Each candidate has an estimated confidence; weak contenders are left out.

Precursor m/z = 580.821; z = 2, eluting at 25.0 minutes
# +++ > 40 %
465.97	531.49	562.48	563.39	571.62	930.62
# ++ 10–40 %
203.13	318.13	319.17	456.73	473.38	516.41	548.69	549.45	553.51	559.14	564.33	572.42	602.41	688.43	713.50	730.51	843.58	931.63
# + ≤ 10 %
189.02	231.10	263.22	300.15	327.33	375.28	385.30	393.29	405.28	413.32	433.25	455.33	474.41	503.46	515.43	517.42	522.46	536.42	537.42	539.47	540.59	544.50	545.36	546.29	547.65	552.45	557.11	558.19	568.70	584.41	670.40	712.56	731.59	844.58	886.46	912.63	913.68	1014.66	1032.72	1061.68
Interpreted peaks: 473.38 is y4, 602.41 is y5 +E, 730.51 is y6 +Q, 843.58 is y7 +L, 930.62 is y8 +S, 465.97 is y8^2, 1061.68 is y9 +M, 531.49 is y9^2, 231.10 is b2 +VM, 318.13 is b3 +S, 688.43 is b6 +LQE, 886.46 is b8 +PT, 1014.66 is b9 +K, 455.33 is y4-H2O, 584.41 is y5-H2O, 712.56 is y6-H2O, 713.50 is y6-NH3, 912.63 is y8-H2O, 300.15 is b3-H2O, 413.32 is b4-H2O, 670.40 is b6-H2O, 203.13 is a2, 571.62 is precursor-H2O^2, 474.41 is y4 isotope, 731.59 is y6 isotope, 844.58 is y7 isotope, 931.63 is y8 isotope
Leading candidate: VMSLQEPTKK (99%)
PTMs: none; Chemical formula: C50H89N13O16S; Monoisotopic mass: 1159.6271 Da; Backbone bonds with an ion: 8 of 9; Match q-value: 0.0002; Measured neutral mass: 1159.627 Da; Residues whose order the peaks leave open: P7-T8

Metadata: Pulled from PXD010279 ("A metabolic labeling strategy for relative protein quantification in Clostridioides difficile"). The sample derives from Clostridioides difficile 630. Recorded for this sample: strain: 630Δerm; material: cells; extract: cytosolic protein fraction; medium: brain heart infusion (BHI) complex medium; time: late exponential phase; internal standard: 15N-labelled cells grown on 15N-CDCM. The proteins had been digested by trypsin. Which instrument and fragmentation? LTQ Orbitrap Velos and CID. Fragments were measured at unit resolution, so match them within 0.5 m/z.